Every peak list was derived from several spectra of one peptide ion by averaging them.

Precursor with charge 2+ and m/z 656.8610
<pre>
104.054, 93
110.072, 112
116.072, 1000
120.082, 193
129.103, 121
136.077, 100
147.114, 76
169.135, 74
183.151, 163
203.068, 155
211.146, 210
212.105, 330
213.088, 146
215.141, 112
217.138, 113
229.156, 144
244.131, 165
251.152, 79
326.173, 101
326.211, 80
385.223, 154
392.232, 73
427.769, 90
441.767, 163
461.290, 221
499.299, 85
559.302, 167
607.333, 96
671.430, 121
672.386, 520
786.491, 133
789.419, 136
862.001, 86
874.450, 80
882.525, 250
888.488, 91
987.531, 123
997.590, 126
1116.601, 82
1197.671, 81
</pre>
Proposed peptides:
#1 VPDLVLEDWVK [0.90]
Mods: none; Theoretical neutral mass: 1311.7075 Da; Matched intensity: 13%; Backbone bonds with an ion: 5 of 10; Order not fixed by the main ion series: D3-L4, L6-V10
Peak labels: 129.10: y1-H2O; 147.11: y1; 169.14: a2; 229.16: y2-NH3; 607.33: y10^2; 789.42: y6; 888.49: y7; 1116.60: y9

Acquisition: Organism(s): Escherichia coli. MS2 fragmentation method: HCD.